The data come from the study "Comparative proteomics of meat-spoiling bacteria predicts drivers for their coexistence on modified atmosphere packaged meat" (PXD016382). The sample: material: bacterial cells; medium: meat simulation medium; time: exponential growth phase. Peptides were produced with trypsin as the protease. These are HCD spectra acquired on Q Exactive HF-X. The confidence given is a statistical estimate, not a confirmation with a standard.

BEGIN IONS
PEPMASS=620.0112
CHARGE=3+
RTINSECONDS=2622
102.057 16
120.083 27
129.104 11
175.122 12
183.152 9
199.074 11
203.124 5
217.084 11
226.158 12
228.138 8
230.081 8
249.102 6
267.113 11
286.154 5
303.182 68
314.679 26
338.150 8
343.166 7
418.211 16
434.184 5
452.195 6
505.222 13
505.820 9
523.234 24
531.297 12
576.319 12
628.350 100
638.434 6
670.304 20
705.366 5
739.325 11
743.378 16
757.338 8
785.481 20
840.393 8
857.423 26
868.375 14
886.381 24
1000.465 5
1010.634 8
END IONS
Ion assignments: {"576.319": "y6", "175.122": "y1", "638.434": "b6", "705.366": "y7"}
Shortlist:
1. SKVPLLIASDEEGGTVSR (prob. 60%)